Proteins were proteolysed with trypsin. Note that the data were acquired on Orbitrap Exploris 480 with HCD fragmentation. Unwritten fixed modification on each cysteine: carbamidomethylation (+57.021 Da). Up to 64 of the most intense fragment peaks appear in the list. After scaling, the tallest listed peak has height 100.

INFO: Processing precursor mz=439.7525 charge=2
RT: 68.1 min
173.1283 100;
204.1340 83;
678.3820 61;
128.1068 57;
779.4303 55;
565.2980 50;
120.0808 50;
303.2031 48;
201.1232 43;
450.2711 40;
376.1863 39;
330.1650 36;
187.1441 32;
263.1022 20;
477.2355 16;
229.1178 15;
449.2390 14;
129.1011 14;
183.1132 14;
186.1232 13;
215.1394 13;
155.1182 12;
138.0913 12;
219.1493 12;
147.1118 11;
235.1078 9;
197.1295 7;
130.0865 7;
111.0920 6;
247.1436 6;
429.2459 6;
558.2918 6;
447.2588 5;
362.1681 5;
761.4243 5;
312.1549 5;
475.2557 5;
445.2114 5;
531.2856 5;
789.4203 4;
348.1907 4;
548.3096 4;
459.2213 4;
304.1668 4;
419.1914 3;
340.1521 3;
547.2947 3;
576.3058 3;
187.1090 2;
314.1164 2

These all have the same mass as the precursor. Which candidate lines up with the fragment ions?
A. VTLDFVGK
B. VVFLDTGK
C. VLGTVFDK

Result: A, VTLDFVGK. The b and y ion matches total 9 for A, 3 for B and 2 for C.

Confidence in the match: very high, 99%
Assignments:
- a(2), 173.1283
- y(2), 204.1340
- y(6), 678.3820
- y(7), 779.4303
- y(5), 565.2980
- imm(F), 120.0808
- y(3), 303.2031
- b(2), 201.1232
- y(4), 450.2711
- internal LDF, 376.1863
- internal TLD, 330.1650
- internal TL-CO, 187.1441
- internal DF, 263.1022
- internal TLDF, 477.2355
- internal LD, 229.1178
- y(1)-H2O, 129.1011
- b(2)-H2O, 183.1132
- y(2)-H2O, 186.1232
- internal TL, 215.1394
- internal FV-CO, 219.1493
- y(1), 147.1118
- internal DF-CO, 235.1078
- internal TL-H2O, 197.1295
- y(1)-NH3, 130.0865
- internal FV, 247.1436
- b(5)-H2O, 558.2918
- internal DFV, 362.1681
- y(7)-H2O, 761.4243
- internal TLD-H2O, 312.1549
- internal LDFV, 475.2557
- a(5), 548.3096
- internal FVG, 304.1668
- internal DFVG, 419.1914
- b(5), 576.3058
- y(2)-NH3, 187.1090